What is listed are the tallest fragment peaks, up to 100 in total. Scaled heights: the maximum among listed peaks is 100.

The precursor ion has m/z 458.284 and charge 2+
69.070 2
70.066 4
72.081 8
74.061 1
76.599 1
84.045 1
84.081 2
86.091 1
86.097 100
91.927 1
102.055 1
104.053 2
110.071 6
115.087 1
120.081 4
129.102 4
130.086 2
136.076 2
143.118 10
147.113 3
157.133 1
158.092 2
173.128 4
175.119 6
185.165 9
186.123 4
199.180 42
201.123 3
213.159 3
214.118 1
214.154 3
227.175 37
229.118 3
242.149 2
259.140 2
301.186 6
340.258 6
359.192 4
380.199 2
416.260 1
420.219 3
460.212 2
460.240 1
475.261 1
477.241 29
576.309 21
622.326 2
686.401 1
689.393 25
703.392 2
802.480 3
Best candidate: ILLVGGSTR [70%]; alternatively IILVGGSTR [30%]
Precursor neutral mass: 914.553 Da
Annotation under the best match: [(175.119, "y1"), (420.219, "y4"), (477.241, "y5"), (576.309, "y6"), (689.393, "y7"), (802.480, "y8"), (227.175, "b2"), (340.258, "b3"), (158.092, "y1-NH3"), (259.140, "y2-NH3"), (460.212, "y5-NH3"), (199.180, "a2"), (185.165, "int LV-CO"), (213.159, "int LV"), (214.118, "int VGG"), (72.081, "imm. V"), (74.061, "imm. T"), (86.097, "imm. L/I")]

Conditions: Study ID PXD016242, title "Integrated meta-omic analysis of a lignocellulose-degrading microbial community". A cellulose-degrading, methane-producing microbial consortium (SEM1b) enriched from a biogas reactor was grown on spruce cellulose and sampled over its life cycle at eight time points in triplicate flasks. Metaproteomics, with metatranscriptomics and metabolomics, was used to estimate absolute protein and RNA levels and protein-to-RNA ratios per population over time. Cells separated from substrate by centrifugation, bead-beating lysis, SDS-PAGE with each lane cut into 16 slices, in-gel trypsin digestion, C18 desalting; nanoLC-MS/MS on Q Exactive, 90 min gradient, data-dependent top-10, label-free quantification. Sample conditions: organism: SEM1b microbial consortium (Ruminiclostridium thermocellum, Coprothermobacter proteolyticus, Methanothermobacter thermautotrophicus and others); material: cells from culture; medium: spruce cellulose medium; time: 18 h. Proteins were cut into peptides with trypsin. Setup: Q Exactive, HCD.